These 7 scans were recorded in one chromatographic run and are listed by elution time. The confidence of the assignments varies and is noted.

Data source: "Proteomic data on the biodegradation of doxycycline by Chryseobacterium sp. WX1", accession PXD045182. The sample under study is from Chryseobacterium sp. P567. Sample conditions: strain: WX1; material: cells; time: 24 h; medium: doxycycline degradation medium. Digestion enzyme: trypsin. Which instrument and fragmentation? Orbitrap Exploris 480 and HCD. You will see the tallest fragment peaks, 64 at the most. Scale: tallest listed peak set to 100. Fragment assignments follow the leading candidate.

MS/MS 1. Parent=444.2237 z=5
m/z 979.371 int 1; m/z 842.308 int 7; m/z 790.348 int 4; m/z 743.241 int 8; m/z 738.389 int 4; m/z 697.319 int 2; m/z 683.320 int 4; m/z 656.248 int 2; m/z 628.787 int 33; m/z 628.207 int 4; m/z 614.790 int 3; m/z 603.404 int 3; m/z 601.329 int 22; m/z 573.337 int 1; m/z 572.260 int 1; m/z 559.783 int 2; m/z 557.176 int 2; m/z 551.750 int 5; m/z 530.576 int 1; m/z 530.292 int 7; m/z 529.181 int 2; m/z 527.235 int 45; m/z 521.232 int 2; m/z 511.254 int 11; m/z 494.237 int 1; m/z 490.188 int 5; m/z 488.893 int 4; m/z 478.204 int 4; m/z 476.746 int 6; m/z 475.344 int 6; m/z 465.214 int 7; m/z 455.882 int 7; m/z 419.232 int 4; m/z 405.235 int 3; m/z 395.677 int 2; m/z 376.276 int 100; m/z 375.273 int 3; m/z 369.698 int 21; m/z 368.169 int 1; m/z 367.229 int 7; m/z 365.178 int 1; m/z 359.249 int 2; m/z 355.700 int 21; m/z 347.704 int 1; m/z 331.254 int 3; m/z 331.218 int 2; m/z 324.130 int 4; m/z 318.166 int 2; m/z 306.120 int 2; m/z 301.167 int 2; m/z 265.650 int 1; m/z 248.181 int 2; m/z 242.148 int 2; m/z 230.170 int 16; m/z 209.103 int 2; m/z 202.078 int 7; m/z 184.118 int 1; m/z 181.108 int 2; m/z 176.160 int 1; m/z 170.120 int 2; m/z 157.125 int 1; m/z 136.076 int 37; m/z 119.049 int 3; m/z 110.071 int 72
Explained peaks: immonium H = 110.071, immonium Y = 136.076, internal AH-CO = 181.108, b1^2+ = 184.118, internal AH = 209.103, intact tag = 230.170, b2^2+ = 265.650, b3^2+ = 301.167, b6^3+ = 318.166, internal HAD = 324.130, y1-NH3 = 359.249, b1 = 367.229, b4^2+ = 369.698, y1 = 376.276, b5^2+ = 419.232, b10^3+ = 465.214, y2 = 475.344, b6^2+ = 476.746, b11^3+ = 488.893, b12^3+ = 527.235, b2 = 530.292, a3 = 573.337, b3 = 601.329, b9^2+ = 628.787, b10^2+ = 697.319, b4 = 738.389, b12^2+ = 790.348
Match: [TMT6plex]-HYAHVDC[Carbamidomethyl]SGHADYVK[TMT6plex]
Match probability: 75%
Runners-up: none of these, probability 25%

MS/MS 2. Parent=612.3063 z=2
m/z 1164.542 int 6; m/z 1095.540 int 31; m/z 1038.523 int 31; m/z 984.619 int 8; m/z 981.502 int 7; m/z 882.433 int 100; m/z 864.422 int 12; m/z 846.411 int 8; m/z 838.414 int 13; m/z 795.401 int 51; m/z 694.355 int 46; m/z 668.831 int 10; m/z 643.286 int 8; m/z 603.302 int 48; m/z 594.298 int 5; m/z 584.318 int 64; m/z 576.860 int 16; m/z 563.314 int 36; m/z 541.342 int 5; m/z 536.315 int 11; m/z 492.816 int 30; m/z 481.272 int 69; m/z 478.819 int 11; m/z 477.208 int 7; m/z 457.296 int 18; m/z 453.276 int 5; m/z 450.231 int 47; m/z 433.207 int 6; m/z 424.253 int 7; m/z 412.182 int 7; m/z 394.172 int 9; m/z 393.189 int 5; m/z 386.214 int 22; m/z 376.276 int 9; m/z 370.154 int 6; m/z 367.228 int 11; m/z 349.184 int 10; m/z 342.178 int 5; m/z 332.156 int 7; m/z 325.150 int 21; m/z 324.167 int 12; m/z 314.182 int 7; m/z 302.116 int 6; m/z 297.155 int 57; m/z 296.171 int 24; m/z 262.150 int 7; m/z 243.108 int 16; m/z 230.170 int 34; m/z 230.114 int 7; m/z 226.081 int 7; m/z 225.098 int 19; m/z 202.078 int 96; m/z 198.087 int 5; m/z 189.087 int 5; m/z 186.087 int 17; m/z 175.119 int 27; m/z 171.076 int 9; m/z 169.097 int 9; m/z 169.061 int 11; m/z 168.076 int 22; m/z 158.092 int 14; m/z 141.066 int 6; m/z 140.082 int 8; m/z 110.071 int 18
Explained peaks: a2 = 158.092, b2-H2O = 168.076, b2-NH3 = 169.061, internal ST-H2O = 171.076, y1 = 175.119, b2 = 186.087, internal ST = 189.087, b3-H2O = 225.098, b3-NH3 = 226.081, b3 = 243.108, y2 = 262.150, a4 = 314.182, b4-H2O = 324.167, b4-NH3 = 325.150, y3-NH3 = 332.156, b4 = 342.178, y3 = 349.184, b5-NH3 = 412.182, y4-NH3 = 433.207, y4 = 450.231, y5 = 563.314, parent-H2O^2+ = 603.302, b7-H2O = 643.286, y6 = 694.355, y7 = 795.401, y8-H2O = 864.422, y8 = 882.433, y9 = 981.502, y10 = 1038.523, y11 = 1095.540
Match: QGGVSTMITSSR
Match probability: 99%
Calculated monoisotopic mass: 1222.5976 Da
Explained intensity: 51%
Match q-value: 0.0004

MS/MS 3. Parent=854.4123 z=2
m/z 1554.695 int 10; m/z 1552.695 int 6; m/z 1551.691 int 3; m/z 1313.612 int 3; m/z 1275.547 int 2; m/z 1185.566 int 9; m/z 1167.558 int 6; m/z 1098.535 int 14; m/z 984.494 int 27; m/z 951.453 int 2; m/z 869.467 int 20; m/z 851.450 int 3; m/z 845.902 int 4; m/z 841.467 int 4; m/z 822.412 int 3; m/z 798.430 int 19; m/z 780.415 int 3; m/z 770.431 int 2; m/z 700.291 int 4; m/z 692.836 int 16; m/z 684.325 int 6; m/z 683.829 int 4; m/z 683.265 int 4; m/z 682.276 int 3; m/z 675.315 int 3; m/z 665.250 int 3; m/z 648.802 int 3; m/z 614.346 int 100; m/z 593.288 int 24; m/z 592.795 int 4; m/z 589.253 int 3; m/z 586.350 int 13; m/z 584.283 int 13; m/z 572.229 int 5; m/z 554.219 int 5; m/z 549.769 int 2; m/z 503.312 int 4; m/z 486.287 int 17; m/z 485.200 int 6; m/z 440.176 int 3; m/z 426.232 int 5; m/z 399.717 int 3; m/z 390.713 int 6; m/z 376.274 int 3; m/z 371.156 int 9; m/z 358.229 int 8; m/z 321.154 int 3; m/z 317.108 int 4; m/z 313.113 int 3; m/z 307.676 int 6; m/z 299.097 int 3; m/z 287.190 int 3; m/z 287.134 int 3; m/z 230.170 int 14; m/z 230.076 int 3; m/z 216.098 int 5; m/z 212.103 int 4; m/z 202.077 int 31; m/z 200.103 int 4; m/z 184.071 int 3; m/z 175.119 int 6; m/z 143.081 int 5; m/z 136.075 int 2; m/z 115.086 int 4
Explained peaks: immonium Y = 136.075, y1 = 175.119, intact tag = 230.170, b1 = 287.190, y2-NH3 = 321.154, b6 = 822.412, parent-NH3^2+ = 845.902, b7 = 951.453
Match: [TMT6plex]-GFSTAEESNAFYR
Match probability: 55%
Runners-up: none of these, probability 45%

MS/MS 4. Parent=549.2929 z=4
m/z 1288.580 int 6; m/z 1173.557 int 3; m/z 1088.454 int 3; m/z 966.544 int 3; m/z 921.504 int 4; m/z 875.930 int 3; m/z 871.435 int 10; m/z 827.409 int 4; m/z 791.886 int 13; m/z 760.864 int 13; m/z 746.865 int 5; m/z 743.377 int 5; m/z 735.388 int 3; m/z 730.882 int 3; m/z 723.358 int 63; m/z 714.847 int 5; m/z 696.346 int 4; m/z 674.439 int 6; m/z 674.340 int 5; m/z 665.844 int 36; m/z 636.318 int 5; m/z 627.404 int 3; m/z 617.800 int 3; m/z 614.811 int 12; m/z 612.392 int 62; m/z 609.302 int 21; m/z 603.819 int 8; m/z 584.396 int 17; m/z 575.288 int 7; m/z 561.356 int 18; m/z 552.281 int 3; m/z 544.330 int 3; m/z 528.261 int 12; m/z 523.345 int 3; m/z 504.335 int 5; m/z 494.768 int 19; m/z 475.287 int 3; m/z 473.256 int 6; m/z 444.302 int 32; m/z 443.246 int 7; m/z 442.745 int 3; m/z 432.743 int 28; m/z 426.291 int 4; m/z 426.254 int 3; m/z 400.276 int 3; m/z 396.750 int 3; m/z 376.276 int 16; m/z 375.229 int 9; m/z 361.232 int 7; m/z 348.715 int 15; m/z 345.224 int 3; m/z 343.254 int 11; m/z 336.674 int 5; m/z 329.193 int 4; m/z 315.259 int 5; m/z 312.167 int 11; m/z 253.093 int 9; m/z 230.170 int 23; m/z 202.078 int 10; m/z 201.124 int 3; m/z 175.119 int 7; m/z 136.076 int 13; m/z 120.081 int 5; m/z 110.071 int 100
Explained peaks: immonium H = 110.071, immonium Y = 136.076, intact tag = 230.170, internal HD = 253.093, a1 = 315.259, b1 = 343.254, b5^2+ = 375.229, y1 = 376.276, b2-H2O = 426.291, b6^2+ = 432.743, b2 = 444.302, y6^2+ = 494.768, y2 = 504.335, b3-H2O = 523.345, y11^3+ = 528.261, y3-NH3 = 544.330, y7^2+ = 552.281, y3 = 561.356, a4 = 584.396, b9^2+ = 603.819, y8^2+ = 609.302, b4 = 612.392, y9^2+ = 665.844, y4 = 674.439, y10-NH3^2+ = 714.847, y10^2+ = 723.358, b11^2+ = 760.864, y11^2+ = 791.886, y12^2+ = 827.409, y13^2+ = 875.930
Match: [TMT6plex]-ITPAHDINDYEIGQK[TMT6plex] and a sodium ion in place of a proton (+21.982 Da), position not fixed by the fragments
Match probability: 90%

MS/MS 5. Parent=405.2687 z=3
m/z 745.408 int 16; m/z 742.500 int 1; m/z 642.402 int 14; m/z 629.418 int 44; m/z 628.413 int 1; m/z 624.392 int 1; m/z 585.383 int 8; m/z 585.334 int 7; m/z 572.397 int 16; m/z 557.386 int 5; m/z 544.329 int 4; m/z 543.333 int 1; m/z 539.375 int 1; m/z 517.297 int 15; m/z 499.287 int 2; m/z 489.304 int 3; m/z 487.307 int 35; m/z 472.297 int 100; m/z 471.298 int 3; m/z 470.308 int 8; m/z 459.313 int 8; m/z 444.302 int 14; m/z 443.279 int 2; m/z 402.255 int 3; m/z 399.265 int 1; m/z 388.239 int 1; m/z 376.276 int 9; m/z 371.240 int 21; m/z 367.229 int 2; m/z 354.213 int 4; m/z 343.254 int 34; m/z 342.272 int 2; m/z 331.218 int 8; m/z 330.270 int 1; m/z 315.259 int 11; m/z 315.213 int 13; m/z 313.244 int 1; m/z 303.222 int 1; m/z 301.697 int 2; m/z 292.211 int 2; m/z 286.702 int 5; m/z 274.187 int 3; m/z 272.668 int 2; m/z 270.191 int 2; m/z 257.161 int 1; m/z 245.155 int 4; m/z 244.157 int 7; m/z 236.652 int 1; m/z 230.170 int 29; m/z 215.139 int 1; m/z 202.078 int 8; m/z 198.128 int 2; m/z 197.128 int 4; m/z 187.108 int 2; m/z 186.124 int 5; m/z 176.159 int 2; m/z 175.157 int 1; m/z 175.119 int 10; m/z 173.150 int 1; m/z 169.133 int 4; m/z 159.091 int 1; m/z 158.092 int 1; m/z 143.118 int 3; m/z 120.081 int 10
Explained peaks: internal LT[Dehydrated]-CO = 169.133, internal LT[Dehydrated] = 197.128, intact tag = 230.170, y3^2+ = 286.702, y4^2+ = 315.213, a1 = 315.259, b1 = 343.254, y1 = 376.276, parent-H2O^3+ = 399.265, a2 = 444.302, y2 = 459.313, b2 = 472.297, a3 = 557.386, y3 = 572.397, b3 = 585.383, b4-H2O = 624.392, y4 = 629.418, b4 = 642.402, y5 = 742.500
Match: [TMT6plex]-IEIGLT[Dehydrated]K[TMT6plex]
Match probability: 90%
Calculated monoisotopic mass: 1212.7848 Da
Explained intensity: 60%
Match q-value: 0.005

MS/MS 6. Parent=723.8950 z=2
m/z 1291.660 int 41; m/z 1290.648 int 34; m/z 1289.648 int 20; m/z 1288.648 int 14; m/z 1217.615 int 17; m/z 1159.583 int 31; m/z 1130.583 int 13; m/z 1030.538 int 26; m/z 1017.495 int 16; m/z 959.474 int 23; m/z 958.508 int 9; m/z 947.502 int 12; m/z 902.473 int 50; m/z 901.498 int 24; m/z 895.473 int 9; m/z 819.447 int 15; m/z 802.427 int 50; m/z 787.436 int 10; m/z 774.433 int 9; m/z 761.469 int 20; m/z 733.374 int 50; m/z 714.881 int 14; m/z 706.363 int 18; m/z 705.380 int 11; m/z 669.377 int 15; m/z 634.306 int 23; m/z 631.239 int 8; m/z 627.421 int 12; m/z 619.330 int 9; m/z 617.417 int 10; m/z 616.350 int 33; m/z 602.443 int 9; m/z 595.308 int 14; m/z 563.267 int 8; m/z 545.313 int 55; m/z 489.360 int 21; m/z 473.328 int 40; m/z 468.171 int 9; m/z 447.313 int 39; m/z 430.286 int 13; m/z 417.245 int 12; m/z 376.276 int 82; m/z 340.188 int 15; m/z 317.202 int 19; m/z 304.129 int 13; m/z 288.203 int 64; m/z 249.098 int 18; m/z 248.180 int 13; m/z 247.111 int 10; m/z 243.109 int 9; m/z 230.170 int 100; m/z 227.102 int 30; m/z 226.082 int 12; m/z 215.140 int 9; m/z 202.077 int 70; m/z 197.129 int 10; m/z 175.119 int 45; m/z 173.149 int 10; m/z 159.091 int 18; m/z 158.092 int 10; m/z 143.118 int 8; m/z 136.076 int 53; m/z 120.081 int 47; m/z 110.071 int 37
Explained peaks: y1-NH3 = 158.092, immonium W = 159.091, y1 = 175.119, intact tag = 230.170, y2 = 288.203, b1 = 317.202, y3 = 417.245, b2 = 430.286, b3 = 545.313, b4 = 616.350, parent-H2O^2+ = 714.881, a5 = 774.433, b5 = 802.427, b6 = 901.498, y7 = 902.473, y8 = 1017.495, b7 = 1030.538, y9 = 1130.583, b8 = 1159.583
Match: [TMT6plex]-SIDAWVEEIR
Match probability: 99%
Calculated monoisotopic mass: 1445.7717 Da
Explained intensity: 39%
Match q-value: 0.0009

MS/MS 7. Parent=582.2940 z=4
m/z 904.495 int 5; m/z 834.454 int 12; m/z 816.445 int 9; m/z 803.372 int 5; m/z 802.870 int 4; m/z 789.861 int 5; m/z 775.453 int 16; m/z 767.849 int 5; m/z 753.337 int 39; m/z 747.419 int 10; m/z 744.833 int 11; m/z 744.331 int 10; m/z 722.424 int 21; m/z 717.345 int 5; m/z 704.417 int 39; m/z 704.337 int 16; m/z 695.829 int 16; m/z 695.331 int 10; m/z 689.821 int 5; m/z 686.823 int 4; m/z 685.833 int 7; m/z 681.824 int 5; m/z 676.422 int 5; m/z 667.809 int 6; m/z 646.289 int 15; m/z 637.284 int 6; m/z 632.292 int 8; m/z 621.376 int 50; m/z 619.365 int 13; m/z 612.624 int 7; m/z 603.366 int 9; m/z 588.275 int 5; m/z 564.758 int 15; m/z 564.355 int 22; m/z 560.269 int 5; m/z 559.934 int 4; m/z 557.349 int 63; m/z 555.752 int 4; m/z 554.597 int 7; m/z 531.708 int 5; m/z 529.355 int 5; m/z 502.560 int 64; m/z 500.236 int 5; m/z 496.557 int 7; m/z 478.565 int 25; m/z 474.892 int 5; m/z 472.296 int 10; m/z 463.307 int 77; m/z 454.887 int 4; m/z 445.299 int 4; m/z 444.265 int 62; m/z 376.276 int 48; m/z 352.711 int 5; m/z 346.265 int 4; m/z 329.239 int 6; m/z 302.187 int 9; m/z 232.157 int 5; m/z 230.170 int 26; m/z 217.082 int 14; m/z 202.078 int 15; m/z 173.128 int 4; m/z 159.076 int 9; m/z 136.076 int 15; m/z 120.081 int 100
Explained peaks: immonium F = 120.081, immonium Y = 136.076, internal TG = 159.076, intact tag = 230.170, y2^2+ = 232.157, y4-H2O^2+ = 302.187, b1 = 329.239, y5-H2O^2+ = 352.711, y1 = 376.276, b2 = 444.265, y2-H2O = 445.299, y2 = 463.307, y16^4+ = 500.236, a3 = 529.355, b3 = 557.349, y3 = 564.355, y4-H2O = 603.366, y4 = 621.376, a4 = 676.422, b4 = 704.417, y5 = 722.424, y12-NH3^2+ = 767.849, b5 = 775.453, y13-H2O^2+ = 802.870, y13-H2O^2+ isotope = 803.372, b6 = 904.495
Match: [TMT6plex]-VDLFAEGEYVDVTGTSK[TMT6plex] with a calcium ion in place of two protons (+37.947 Da); the site is not settled
Match probability: 90%